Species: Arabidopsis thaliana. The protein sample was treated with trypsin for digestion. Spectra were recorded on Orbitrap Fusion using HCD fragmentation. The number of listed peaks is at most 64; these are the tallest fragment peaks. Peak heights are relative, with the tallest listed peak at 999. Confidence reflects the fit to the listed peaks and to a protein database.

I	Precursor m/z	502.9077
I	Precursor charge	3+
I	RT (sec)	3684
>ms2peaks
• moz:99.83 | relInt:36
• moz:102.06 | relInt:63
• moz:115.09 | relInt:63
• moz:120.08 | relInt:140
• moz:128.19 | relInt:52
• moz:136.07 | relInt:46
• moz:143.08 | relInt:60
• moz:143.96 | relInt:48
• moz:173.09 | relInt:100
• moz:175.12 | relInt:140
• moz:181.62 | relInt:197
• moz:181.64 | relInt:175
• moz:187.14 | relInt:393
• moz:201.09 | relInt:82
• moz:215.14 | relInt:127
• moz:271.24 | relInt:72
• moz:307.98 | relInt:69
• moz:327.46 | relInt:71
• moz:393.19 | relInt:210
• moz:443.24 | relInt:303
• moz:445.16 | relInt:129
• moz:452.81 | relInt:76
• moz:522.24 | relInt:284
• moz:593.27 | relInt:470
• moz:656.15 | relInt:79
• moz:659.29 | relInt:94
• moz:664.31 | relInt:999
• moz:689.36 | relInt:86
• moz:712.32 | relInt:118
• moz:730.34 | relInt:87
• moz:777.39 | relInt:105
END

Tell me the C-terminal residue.
Arginine, written R.

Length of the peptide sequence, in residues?
It contains 14 residues.

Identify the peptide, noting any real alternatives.
TIAEEDAIAAESMR
P(correct): 99%
Runners-up: nothing close

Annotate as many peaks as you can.
102.06 -> immonium E, 115.09 -> int. AA-28, 143.08 -> int. AA, 173.09 -> int. AE-28, 175.12 -> y1, 187.14 -> a2, 201.09 -> int. AE, 215.14 -> b2, 393.19 -> y3, 445.16 -> int. AEED, 522.24 -> y4, 593.27 -> y5, 659.29 -> b6, 664.31 -> y6, 712.32 -> b7-18, 730.34 -> b7, 777.39 -> y7